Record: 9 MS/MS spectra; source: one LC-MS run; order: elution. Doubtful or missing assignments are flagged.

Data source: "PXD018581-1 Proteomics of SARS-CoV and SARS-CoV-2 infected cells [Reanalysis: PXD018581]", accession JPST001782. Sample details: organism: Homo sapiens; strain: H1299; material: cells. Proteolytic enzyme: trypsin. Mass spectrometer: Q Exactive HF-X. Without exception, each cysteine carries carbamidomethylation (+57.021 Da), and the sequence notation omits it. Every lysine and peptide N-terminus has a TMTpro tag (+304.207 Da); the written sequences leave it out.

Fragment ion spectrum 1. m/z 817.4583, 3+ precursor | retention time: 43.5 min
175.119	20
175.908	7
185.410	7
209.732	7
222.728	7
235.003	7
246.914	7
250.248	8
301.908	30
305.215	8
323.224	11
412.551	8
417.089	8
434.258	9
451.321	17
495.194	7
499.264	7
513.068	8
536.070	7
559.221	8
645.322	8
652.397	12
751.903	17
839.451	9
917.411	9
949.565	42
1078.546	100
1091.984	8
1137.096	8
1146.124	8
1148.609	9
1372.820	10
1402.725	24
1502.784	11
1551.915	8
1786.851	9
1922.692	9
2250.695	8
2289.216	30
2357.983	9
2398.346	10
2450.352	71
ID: GASGTREDPNLVPSISNK (moderate, 80%)
Peak labels:
305.215: cleaved tag
451.321: y1
645.322: b10²⁺
652.397: y3
949.565: y6
1078.546: b8
1372.820: y10
1402.725: b11
2450.352: precursor

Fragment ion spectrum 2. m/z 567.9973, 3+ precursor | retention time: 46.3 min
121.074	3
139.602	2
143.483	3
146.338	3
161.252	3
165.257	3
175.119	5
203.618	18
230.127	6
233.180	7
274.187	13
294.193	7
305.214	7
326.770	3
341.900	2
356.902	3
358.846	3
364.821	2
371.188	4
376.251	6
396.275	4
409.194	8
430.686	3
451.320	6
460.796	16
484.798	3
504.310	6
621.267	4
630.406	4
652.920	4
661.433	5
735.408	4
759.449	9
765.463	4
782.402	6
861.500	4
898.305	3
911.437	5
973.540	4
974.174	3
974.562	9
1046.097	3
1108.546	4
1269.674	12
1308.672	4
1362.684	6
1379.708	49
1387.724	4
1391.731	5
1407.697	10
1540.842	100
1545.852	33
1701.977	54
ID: AQYDELARK (high, 90%)
Mods: only the fixed ones; Mass error: -0.3 ppm; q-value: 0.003; Order not shown by the fragments: Y3-D4, L6-R8
Peak labels:
305.214: cleaved tag
376.251: b1
396.275: y4²⁺
451.320: y1
460.796: y5²⁺
504.310: b2
661.433: y3-NH3
782.402: b4
911.437: b5
1701.977: precursor

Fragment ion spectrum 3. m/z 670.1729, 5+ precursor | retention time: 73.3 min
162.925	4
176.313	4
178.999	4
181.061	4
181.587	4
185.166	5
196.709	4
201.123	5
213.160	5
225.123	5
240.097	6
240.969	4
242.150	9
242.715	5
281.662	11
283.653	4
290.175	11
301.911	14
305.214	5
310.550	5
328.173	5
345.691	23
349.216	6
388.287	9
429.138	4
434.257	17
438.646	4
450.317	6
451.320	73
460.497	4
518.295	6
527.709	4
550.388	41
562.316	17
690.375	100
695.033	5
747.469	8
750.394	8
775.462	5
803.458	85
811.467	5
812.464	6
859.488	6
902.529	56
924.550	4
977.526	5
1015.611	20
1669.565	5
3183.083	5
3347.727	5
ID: EQQIVIQSSGGLSKDDIENM[Oxidation]VK (high, 90%)
Mods: oxidation on M20; Mass error: +0.3 ppm; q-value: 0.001; Order not shown by the fragments: Q7-E18
Peak labels:
185.166: int. IV-CO
201.123: int. LS
213.160: int. IV
242.150: int. QI
305.214: cleaved tag
349.216: y3²⁺
434.257: b1
451.320: y1
518.295: y6-H2O²⁺
550.388: y2
562.316: b2
690.375: b3
747.469: y4-CH4SO
750.394: int. SKDD
775.462: a4
803.458: b4
811.467: y4
902.529: b5
1015.611: b6

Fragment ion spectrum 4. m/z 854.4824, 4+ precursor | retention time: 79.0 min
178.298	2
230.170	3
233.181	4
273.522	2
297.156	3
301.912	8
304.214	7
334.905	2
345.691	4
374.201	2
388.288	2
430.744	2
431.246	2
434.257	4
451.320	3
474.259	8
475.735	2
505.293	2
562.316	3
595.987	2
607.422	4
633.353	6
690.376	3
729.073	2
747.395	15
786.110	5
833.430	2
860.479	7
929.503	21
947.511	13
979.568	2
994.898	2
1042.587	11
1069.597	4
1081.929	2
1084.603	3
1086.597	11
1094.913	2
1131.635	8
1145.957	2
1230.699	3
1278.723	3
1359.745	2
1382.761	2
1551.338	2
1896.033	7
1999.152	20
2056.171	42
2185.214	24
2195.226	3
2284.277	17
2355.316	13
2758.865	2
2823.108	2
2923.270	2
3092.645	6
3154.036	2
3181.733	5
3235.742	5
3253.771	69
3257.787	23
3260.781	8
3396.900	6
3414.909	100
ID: EAGAGGLSIAVEGPSKAEIAFEDRK (very high, 99%)
Mods: only the fixed ones; Mass error: +0.8 ppm; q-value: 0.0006; Order not shown by the fragments: P14-K16, A17-I19, A20-D23
Peak labels:
304.214: y2²⁺
434.257: b1
451.320: y1
505.293: b2
562.316: b3
607.422: y2
633.353: b4
690.376: b5
729.073: y14³⁺
747.395: b6
860.479: b7
929.503: b8-H2O
947.511: b8
1042.587: b9-H2O
1069.597: y6
1084.603: y14-NH3²⁺
1131.635: b10
1230.699: b11
1359.745: b12
1382.761: y9
1999.152: y12
2056.171: y13
2185.214: y14
2284.277: y15
2355.316: y16
3414.909: precursor

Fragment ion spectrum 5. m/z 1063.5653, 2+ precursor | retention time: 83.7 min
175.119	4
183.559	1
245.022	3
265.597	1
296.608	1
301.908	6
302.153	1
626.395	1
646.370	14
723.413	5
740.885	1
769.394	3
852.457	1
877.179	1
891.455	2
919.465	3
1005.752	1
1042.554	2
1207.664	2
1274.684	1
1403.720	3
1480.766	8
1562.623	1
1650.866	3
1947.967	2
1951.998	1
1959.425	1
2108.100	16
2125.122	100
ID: RFDEILEASDGIMVAR (very high, 99%)
Mods: only the fixed ones; Mass error: -0.1 ppm; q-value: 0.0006; Order not shown by the fragments: R1-D3, I5-E7, A8-D10, V14-A15
Peak labels:
175.119: y1
302.153: int. GIM
646.370: y6
723.413: b3
740.885: b10²⁺
769.394: b11²⁺
852.457: b4
891.455: b13²⁺
919.465: y9
1207.664: b7
1274.684: y12
1403.720: y13
1480.766: b10
1650.866: b12
1951.998: b15

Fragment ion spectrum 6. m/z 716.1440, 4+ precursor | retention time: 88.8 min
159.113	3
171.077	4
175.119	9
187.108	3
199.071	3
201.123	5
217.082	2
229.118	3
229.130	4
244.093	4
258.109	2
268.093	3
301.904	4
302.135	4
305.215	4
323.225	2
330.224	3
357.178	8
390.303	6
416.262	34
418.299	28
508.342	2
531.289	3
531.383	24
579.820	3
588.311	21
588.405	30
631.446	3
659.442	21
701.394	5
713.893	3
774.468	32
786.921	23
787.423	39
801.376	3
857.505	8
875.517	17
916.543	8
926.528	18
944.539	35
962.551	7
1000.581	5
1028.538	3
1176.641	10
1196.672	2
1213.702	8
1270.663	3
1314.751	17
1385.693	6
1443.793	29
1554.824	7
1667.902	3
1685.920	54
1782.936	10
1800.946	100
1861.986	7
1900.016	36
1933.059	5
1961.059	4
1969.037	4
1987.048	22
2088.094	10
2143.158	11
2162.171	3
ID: ILGADTSVDLEETGRVLSIGDGIAR (very high, 99%)
Mods: only the fixed ones; Mass error: +0.1 ppm; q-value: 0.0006; Order not shown by the fragments: G14-R15, L17-S18, G22-A24
Peak labels:
159.113: int. SV-CO
175.119: y1
187.108: int. SV
199.071: int. DT-H2O
201.123: int. LS
217.082: int. DT
229.118: int. DL
229.130: y2-NH3
244.093: int. GAD
302.135: int. SVD
305.215: cleaved tag
357.178: int. LGAD
390.303: a1
416.262: y4
418.299: b1
531.289: y5
531.383: b2
588.311: y6
588.405: b3
631.446: a4
659.442: b4
701.394: y7
713.893: y14-NH3²⁺
774.468: b5
786.921: y15²⁺
787.423: y15²⁺ 13C
857.505: b6-H2O
875.517: b6
944.539: b7-H2O
962.551: b7
1000.581: y10
1176.641: b9
1196.672: y12-NH3
1213.702: y12
1314.751: y13
1443.793: y14
1554.824: y15-H2O
1667.902: y16-H2O
1685.920: y16
1782.936: y17-H2O
1800.946: y17
1861.986: b15
1900.016: y18
1933.059: a16
1961.059: b16
1969.037: y19-H2O
1987.048: y19
2088.094: y20
2143.158: b18-H2O

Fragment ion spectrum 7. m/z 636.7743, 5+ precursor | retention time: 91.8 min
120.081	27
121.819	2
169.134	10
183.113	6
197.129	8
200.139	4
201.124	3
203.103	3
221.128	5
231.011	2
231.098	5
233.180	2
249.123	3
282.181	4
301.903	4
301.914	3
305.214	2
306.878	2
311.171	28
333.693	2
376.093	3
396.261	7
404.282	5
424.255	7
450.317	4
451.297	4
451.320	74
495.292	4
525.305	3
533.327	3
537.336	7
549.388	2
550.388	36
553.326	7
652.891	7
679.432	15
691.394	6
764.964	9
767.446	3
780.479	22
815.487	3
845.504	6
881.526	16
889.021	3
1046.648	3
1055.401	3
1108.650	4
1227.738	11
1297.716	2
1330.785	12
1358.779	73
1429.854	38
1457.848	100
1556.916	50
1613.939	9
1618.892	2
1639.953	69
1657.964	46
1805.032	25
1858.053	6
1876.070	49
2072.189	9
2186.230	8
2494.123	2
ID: VETGILRPGMVVTFAPVNITTEVK (very high, 99%)
Mods: only the fixed ones; Mass error: +2.1 ppm; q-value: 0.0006; Order not shown by the fragments: T3-G4, I5-R7, P8-G9, P16-V17
Peak labels:
120.081: immonium F
169.134: int. PV-CO
183.113: int. VT-H2O
197.129: int. PV
201.124: int. VT
203.103: int. TT
221.128: int. TF-CO
231.098: int. ET
249.123: int. TF
305.214: cleaved tag
311.171: int. PVN
404.282: b1
424.255: int. PVNI
451.320: y1
525.305: int. PVNIT
533.327: b2
537.336: b7²⁺
550.388: y2
652.891: y9²⁺
679.432: y3
691.394: b4
780.479: y4
881.526: y5
1108.650: y7
1227.738: b9
1330.785: a10
1358.779: b10
1429.854: a11
1457.848: b11
1556.916: b12
1639.953: b13-H2O
1657.964: b13
1805.032: b14
1858.053: b15-H2O
1876.070: b15
2072.189: b17
2186.230: b18

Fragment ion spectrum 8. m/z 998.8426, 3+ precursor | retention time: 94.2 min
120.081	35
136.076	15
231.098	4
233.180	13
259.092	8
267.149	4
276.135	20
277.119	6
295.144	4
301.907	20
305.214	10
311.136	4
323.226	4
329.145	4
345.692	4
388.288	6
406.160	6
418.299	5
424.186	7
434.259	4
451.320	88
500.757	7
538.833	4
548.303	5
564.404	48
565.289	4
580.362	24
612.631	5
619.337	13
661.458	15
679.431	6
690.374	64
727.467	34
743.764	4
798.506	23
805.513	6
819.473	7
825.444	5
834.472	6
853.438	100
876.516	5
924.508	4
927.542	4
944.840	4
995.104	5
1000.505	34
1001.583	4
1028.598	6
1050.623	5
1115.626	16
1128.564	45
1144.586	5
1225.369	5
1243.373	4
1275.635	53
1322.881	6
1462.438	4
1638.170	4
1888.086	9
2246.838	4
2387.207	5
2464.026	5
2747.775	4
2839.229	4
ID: ENAAYFQFFEEAQSTEAYLK (very high, 99%)
Mods: only the fixed ones; Mass error: +3.9 ppm; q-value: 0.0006; Order not shown by the fragments: F9-Q13
Peak labels:
120.081: immonium F
136.076: immonium Y
231.098: int. TE
259.092: int. EE
267.149: int. FF-CO
276.135: int. FQ
277.119: int. FE
295.144: int. FF
305.214: cleaved tag
311.136: int. EAQ-H2O
329.145: int. EAQ
406.160: int. FEE
424.186: int. FFE
434.259: b1
451.320: y1
548.303: b2
564.404: y2
619.337: b3
690.374: b4
727.467: y3
798.506: y4
825.444: a5
853.438: b5
927.542: y5
1000.505: b6
1028.598: y6
1115.626: y7
1128.564: b7
1275.635: b8

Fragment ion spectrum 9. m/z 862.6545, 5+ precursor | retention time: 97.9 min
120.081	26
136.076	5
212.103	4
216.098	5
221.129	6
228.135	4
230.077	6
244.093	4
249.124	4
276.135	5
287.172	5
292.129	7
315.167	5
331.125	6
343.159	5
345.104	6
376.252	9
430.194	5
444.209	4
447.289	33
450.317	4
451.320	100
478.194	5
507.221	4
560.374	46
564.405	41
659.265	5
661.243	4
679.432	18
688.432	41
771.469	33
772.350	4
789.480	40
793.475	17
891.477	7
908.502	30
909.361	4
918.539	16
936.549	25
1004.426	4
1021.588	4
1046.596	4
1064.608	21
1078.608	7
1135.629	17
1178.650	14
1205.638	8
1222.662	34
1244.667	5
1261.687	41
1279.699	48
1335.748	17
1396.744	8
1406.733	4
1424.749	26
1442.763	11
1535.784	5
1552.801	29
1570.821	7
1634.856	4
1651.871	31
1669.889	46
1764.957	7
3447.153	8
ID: AAIQTFQNTYQVLAVTFNDTSDQIISGGIDNDIK (very high, 99%)
Mods: only the fixed ones; Mass error: -1.2 ppm; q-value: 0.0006; Order not shown by the fragments: L13-I24
Peak labels:
120.081: immonium F
136.076: immonium Y
216.098: int. NT
221.129: int. TF-CO
228.135: int. QV
230.077: int. ND
244.093: int. DQ
249.124: int. TF
276.135: int. FQ
292.129: int. YQ
315.167: int. ISGG
331.125: int. NDT
343.159: int. IDN
345.104: int. DND
376.252: b1
444.209: int. SDQI
447.289: b2
451.320: y1
478.194: int. TFND
507.221: int. QNTY
560.374: b3
564.405: y2
679.432: y3
688.432: b4
771.469: b5-H2O
789.480: b5
793.475: y4
891.477: y5-NH3
908.502: y5
918.539: b6-H2O
936.549: b6
1021.588: y6
1046.596: b7-H2O
1064.608: b7
1078.608: y7
1135.629: y8
1178.650: b8
1205.638: y9-NH3
1222.662: y9
1261.687: b9-H2O
1279.699: b9
1335.748: y10
1424.749: b10-H2O
1442.763: b10
1552.801: b11-H2O
1570.821: b11
1651.871: b12-H2O
1669.889: b12
1764.957: b13-H2O